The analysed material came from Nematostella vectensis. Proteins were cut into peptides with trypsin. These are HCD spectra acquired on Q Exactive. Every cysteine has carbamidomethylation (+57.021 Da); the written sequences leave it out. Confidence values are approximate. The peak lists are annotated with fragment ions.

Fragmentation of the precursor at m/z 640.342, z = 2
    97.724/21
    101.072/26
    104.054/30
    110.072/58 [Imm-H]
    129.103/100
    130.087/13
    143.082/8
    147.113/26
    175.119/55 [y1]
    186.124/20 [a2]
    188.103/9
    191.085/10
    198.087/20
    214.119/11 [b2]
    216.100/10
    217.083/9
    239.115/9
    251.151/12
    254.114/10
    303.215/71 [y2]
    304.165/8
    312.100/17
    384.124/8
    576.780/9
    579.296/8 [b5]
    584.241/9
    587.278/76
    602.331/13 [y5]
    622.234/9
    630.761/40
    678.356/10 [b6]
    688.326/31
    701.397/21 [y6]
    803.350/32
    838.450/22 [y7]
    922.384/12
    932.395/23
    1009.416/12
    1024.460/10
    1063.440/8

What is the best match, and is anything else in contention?
NVDIHVSPDKR
Probability correct: 0.90

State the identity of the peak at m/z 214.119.
You are looking at b2 at m/z 214.119, which corresponds to the first 2 residues (NV), charge 1+.

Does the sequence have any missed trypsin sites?
It contains 1, located after K10.

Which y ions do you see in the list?
y1, y2, y5, y6 and y7.

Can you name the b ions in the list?
b2, b5 and b6.